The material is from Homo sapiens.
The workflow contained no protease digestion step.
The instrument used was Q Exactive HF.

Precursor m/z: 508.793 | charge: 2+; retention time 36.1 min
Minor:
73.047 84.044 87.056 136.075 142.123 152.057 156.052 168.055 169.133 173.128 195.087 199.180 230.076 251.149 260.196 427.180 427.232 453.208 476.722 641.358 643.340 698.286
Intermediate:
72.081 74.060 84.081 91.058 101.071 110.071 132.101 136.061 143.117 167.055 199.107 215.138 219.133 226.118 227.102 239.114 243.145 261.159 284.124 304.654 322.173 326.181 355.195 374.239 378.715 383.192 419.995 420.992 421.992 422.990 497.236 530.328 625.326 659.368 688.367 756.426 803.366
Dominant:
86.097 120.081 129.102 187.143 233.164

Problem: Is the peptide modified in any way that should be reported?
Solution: None to report.

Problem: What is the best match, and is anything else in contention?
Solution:
1) FLPEGVNKL - almost certain, 99%

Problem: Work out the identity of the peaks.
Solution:
m/z 72.081: imm(V)
m/z 84.044: imm(E-H2O)
m/z 84.081: imm(K-NH3)
m/z 86.097: imm(L/I)
m/z 87.056: imm(N)
m/z 120.081: imm(F)
m/z 132.101: y1
m/z 199.107: int PE-CO
m/z 227.102: int PE
m/z 233.164: a2
m/z 243.145: int NK
m/z 260.196: y2
m/z 261.159: b2
m/z 284.124: int PEG
m/z 374.239: y3
m/z 378.715: y7^2
m/z 383.192: int PEGV
m/z 497.236: int PEGVN
m/z 530.328: y5
m/z 625.326: b6-H2O
m/z 641.358: y6-H2O
m/z 643.340: b6
m/z 659.368: y6
m/z 756.426: y7